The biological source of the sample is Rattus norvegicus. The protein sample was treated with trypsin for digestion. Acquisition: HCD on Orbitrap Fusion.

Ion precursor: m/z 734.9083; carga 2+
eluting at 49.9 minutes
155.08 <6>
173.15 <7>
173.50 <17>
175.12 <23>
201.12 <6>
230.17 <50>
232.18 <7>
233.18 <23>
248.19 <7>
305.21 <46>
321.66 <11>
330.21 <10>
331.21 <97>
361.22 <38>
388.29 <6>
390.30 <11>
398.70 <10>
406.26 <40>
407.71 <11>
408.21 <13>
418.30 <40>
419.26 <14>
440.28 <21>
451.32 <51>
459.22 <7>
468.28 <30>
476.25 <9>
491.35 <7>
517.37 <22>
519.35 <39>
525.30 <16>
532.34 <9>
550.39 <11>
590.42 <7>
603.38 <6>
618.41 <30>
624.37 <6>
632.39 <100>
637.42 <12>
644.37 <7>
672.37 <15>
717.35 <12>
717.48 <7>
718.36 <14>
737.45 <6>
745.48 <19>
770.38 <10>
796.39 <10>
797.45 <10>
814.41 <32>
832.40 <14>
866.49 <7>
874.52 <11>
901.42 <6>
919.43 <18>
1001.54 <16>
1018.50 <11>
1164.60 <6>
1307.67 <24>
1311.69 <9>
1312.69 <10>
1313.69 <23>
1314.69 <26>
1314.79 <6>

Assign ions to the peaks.
  451.32 y1 +K(tmtpro)
  550.39 y2 +V
  637.42 y3 +S
  797.45 y4 +C(cam)
  1001.54 y6 +GF
  468.28 b1 +(tmtpro)-Y
  525.30 b2 +G
  672.37 b3 +F
  832.40 b4 +C(cam)
  919.43 b5 +S
  1018.50 b6 +V
  901.42 b5-18
  440.28 a1
  644.37 a3
  305.21 whole tag

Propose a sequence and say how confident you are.
(tmtpro)-YGFC(cam)SVK(tmtpro)
Chance of being right: 0.99
Next best: nothing close

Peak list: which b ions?
b1, b2, b3, b4, b5 and b6.

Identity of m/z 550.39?
The ion at m/z 550.39 is y2, corresponding to the last 2 residues (VK), charge 1+.

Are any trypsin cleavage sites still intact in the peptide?
None.

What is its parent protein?
Drebrin (Dbn1, Q07266), residues 65 to 71.